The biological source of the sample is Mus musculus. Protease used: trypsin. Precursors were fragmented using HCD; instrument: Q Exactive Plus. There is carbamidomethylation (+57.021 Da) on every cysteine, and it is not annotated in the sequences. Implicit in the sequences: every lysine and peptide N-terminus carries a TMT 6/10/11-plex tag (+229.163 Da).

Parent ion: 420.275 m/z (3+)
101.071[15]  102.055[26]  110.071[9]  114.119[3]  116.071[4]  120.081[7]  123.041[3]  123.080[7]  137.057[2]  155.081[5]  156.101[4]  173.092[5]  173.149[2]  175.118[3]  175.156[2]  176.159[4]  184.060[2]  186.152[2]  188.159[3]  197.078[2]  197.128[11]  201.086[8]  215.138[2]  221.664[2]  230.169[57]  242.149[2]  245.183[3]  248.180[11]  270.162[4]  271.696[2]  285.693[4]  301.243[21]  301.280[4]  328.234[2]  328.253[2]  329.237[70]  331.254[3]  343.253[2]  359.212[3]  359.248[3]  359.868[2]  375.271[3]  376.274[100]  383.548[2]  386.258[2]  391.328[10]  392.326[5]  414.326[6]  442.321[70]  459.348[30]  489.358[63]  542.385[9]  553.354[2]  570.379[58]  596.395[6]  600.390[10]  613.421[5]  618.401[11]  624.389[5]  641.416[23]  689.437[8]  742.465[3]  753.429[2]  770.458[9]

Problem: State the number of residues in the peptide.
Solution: It has 7 residues.

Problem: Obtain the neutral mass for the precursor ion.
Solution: (m/z − 1.00728) × 3 = 1257.803 Da.

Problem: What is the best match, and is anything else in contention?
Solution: VLQAELK (secure)

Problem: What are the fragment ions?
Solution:
* 101.071 = imm(Q)
* 102.055 = imm(E)
* 173.092 = internal-AE-CO
* 201.086 = internal-AE
* 230.169 = intact tag
* 242.149 = internal-LQ
* 245.183 = y2^2
* 301.243 = a1
* 329.237 = b1
* 359.248 = y1-NH3
* 376.274 = y1
* 414.326 = a2
* 442.321 = b2
* 489.358 = y2
* 542.385 = a3
* 553.354 = b3-NH3
* 570.379 = b3
* 600.390 = y3-H2O
* 613.421 = a4
* 618.401 = y3
* 624.389 = b4-NH3
* 641.416 = b4
* 689.437 = y4
* 742.465 = a5
* 753.429 = b5-NH3
* 770.458 = b5